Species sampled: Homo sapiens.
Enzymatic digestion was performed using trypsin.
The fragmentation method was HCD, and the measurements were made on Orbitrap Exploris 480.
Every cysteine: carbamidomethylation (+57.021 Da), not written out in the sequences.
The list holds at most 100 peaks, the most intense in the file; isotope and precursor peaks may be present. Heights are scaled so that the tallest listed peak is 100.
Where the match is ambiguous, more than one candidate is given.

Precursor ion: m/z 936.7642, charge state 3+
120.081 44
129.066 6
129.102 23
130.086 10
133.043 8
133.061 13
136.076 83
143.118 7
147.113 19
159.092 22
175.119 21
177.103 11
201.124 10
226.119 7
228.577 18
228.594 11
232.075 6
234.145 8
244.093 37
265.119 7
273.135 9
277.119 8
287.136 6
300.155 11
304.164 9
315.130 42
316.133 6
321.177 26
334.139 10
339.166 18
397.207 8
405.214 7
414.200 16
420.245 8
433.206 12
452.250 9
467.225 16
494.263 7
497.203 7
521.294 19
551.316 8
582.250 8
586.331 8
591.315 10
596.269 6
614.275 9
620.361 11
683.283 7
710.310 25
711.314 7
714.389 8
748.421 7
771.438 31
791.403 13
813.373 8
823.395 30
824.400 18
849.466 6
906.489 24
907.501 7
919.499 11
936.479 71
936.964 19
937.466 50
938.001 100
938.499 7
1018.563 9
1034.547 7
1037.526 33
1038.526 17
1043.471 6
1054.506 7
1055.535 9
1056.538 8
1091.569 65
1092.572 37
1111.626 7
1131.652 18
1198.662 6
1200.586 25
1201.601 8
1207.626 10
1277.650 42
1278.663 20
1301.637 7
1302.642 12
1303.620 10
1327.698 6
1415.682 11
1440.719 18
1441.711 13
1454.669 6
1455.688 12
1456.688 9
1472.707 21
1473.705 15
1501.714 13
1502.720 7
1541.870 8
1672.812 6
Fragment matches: 175.119 (y1+), 304.164 (y2+), 467.225 (y3+), 582.250 (y4+), 710.310 (y5+), 823.395 (y6+), 1037.526 (y8+), 1200.586 (y9+), 1301.637 (y10+), 1415.682 (y11+), 1472.707 (y12+), 1672.812 (y14+), 244.093 (b2+), 315.130 (b3+), 414.200 (b4+), 614.275 (b6+), 813.373 (b8+), 1455.688 (y12-NH3+), 596.269 (b6-H2O+), 287.136 (a3+), 300.155 (AVE internal), 133.043 (imm(C(cam))), 136.076 (imm(Y)), 316.133 (b3+ iso1), 711.314 (y5+ iso1), 824.400 (y6+ iso1), 1038.526 (y8+ iso1), 1456.688 (y12-NH3+ iso1), 1473.705 (y12+ iso1)
Best hit: DQAVEAQACYSLGNTYTLLQDYER
Match probability: 99%
Other contenders: -
Modifications: only the fixed ones
Calculated monoisotopic mass: 2807.2708 Da
Precursor error: -0.0 ppm
Backbone bonds with an ion: 17 of 23
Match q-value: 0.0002
From protein: G-protein-signaling modulator 1 (GPSM1, Q86YR5)
Location: 284-307
Residues whose order the peaks leave open: D1-Q2, E5-A6, Q7-A8, C9-Y10, S11-L12, T17-L18